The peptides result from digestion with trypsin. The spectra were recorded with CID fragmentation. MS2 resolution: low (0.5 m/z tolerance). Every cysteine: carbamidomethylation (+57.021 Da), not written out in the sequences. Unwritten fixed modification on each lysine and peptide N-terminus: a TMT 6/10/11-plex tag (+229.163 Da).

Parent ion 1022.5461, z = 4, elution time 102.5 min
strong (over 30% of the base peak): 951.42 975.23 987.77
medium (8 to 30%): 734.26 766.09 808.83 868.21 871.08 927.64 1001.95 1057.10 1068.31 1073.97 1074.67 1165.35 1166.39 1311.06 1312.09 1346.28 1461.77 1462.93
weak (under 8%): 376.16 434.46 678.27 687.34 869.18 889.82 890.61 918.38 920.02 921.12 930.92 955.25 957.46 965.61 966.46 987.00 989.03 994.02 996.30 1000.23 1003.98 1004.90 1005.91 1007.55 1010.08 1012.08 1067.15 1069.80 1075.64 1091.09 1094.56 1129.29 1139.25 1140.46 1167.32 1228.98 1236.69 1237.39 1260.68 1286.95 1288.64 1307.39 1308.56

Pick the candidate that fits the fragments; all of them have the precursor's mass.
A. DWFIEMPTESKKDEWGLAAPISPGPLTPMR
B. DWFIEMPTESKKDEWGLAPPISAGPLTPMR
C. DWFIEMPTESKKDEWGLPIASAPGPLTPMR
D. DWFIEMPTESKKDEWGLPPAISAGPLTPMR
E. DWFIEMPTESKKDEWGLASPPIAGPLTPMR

DWFIEMPTESKKDEWGLAAPISPGPLTPMR, listed as A. The b and y ion matches total 22 for A, 14 for B, 14 for C, 11 for D and 15 for E.

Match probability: 99%
Ions assigned:
678.27,b3
868.21,y8
869.18,y8 M+1
927.64,b17(3+)
951.42,b18(3+)
955.25,y9
975.23,b19(3+)
1068.31,y10
1073.97,b22(3+)
1165.35,y11
1166.39,y11 M+1
1307.39,y13
1308.56,y13 M+1
1346.28,y21-H2O(2+)
1461.77,b19(2+)